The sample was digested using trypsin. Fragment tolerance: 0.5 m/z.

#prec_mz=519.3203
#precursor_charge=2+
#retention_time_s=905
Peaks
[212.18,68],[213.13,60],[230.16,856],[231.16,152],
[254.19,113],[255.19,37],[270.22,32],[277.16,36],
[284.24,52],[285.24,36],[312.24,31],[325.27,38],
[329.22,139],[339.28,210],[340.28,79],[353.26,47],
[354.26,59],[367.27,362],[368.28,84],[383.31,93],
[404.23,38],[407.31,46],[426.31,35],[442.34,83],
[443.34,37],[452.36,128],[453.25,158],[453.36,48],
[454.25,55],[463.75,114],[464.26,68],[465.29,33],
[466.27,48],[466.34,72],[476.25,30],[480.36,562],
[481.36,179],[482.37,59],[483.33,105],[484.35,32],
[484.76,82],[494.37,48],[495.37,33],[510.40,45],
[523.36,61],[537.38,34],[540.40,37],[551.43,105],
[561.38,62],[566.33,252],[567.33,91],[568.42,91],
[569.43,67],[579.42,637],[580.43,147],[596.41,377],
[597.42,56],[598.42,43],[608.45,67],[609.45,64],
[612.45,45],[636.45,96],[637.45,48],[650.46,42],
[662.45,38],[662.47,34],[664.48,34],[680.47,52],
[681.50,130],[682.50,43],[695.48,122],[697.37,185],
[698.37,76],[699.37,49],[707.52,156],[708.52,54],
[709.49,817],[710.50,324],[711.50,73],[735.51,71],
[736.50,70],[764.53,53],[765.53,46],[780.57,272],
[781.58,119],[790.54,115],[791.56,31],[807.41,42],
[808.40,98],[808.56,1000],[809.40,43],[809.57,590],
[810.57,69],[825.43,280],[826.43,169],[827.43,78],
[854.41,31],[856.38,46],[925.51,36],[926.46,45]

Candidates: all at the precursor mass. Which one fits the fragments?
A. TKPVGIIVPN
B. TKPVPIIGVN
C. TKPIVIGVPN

A
Matching b and y ions: 11 for A, 9 for B and 8 for C.

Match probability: 99%
Peak assignments:
mz,ion
808.56,y8
230.16,y2 or b2
709.49,b7
579.42,b6-NH3
596.41,b6
710.50,b7 isotope
780.57,a8
580.43,b6-NH3 isotope
329.22,y3
681.50,a7
790.54,b8-H2O
483.33,b5
568.42,a6
442.34,y4
466.34,b5-NH3
597.42,b6 isotope
612.45,y6
809.40,y8 isotope
426.31,b4
484.35,b5 isotope
312.24,y3-NH3